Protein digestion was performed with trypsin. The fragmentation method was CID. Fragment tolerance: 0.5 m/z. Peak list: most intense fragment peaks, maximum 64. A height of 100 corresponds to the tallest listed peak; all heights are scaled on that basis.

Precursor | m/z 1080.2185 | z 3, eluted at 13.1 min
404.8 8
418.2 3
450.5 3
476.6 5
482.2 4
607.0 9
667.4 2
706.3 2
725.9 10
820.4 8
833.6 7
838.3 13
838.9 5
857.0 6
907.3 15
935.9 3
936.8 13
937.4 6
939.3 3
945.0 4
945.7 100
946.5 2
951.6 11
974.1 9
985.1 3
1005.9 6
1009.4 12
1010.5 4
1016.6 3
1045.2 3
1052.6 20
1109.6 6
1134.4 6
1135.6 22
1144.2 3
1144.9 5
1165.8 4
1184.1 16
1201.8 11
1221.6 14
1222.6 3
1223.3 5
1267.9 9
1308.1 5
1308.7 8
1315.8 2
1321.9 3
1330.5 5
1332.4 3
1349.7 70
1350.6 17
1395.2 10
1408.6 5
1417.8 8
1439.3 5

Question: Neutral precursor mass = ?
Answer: Neutral mass: 3237.634 Da; formula: (m/z − 1.00728) × 3.

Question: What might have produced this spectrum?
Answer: (itraq8)-TSNVNSNLSQPQQQENDVIGNDTK(itraq8), 99%

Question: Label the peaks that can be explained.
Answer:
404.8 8 ?
418.2 3 ?
450.5 3 ?
476.6 5 ?
482.2 4 ?
607.0 9 ?
667.4 2 y(3)
706.3 2 b(4)
725.9 10 ?
820.4 8 b(5)
833.6 7 ?
838.3 13 y(5)
838.9 5 ?
857.0 6 ?
907.3 15 b(6)
935.9 3 ?
936.8 13 y(14)-H2O^2 or y(14)-NH3^2
937.4 6 ?
939.3 3 ?
945.0 4 ?
945.7 100 y(14)^2
946.5 2 ?
951.6 11 y(6)
974.1 9 ?
985.1 3 ?
1005.9 6 ?
1009.4 12 y(15)^2
1010.5 4 ?
1016.6 3 ?
1045.2 3 ?
1052.6 20 ?
1109.6 6 y(17)^2
1134.4 6 b(8)
1135.6 22 b(18)-H2O^2
1144.2 3 ?
1144.9 5 ?
1165.8 4 ?
1184.1 16 ?
1201.8 11 ?
1221.6 14 b(9)
1222.6 3 b(9)+i
1223.3 5 ?
1267.9 9 ?
1308.1 5 ?
1308.7 8 ?
1315.8 2 ?
1321.9 3 ?
1330.5 5 ?
1332.4 3 ?
1349.7 70 b(10)
1350.6 17 b(10)+i
1395.2 10 ?
1408.6 5 y(10)
1417.8 8 ?
1439.3 5 ?

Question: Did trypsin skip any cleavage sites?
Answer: No site was missed.

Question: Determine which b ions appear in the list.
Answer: b4, b5, b6, b8, b9 and b10.

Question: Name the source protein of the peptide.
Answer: Chromatin structure-remodeling complex subunit RSC4 (RSC4, Q02206), residues 537 to 560.

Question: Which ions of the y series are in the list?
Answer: y3, y5, y6, y10, y14, y15 and y17.